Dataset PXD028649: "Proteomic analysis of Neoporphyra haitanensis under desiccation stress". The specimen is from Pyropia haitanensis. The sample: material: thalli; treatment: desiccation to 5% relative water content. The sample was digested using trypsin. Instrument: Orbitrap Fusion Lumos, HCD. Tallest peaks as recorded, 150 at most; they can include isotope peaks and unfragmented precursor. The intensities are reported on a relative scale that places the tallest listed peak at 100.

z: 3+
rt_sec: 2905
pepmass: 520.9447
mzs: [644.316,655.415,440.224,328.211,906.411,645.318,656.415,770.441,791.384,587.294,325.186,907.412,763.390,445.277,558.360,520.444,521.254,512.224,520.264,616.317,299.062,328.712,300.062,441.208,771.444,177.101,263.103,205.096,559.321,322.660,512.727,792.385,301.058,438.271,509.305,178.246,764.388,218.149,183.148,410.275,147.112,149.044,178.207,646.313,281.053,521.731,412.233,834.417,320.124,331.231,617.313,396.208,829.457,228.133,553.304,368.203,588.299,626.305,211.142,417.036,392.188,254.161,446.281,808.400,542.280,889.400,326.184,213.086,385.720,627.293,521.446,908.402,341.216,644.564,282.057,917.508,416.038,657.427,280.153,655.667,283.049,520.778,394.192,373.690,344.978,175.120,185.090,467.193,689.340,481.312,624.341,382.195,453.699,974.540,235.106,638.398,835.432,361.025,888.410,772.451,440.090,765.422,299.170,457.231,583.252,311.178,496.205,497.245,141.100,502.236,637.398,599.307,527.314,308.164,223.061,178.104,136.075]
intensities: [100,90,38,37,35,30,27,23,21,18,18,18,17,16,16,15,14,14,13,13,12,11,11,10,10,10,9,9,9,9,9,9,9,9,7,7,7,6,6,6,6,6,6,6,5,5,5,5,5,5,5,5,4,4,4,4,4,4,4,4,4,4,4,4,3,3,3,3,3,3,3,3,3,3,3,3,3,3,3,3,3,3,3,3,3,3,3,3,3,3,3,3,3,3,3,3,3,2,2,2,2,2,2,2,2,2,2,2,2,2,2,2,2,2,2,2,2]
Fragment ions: y1 = 147.112, int FG-CO = 177.101, int FG-CO M+1 = 178.104, int PL-CO = 183.148, int DP-CO = 185.090, int FG = 205.096, int PL = 211.142, int DP = 213.086, y2 = 218.149, int LN = 228.133, int FD-CO = 235.106, b2 = 254.161, int FD = 263.103, int NLA = 299.170, int GFD = 320.124, b6^2+ = 322.660, int PLN = 325.186, y6^2+ = 328.211, y6^2+ M+1 = 328.712, y3 = 331.231, int LNL = 341.216, y7^2+ = 385.720, a4 = 412.233, int PLNL = 438.271, b4 = 440.224, y4 = 445.277, y4 M+1 = 446.281, int FGFD = 467.193, b9^2+ = 502.236, int PLNLA = 509.305, y5 = 558.360, b5 = 587.294, b5 M+1 = 588.299, a6 = 616.317, y11-NH3^2+ = 617.313, b6-H2O = 626.305, b6-NH3 = 627.293, b6 = 644.316, b6 M+1 = 645.318, y6 = 655.415, y6 M+1 = 656.415, a7 = 763.390, a7 M+1 = 764.388, y7 = 770.441, y7 M+1 = 771.444, y7 M+2 = 772.451, b7 = 791.384, b7 M+1 = 792.385, b8 = 906.411, b8 M+1 = 907.412, y8 = 917.508, y9 = 974.540
Proposed peptide: RPGEFGFDPLNLAK
Match confidence: very strong
PTMs: none; Calculated monoisotopic mass: 1559.8096 Da; Precursor mass error: +1.7 ppm; Explained intensity: 70%; Bonds covered: 11 of 13; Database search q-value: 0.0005; Precursor neutral mass: 1559.812 Da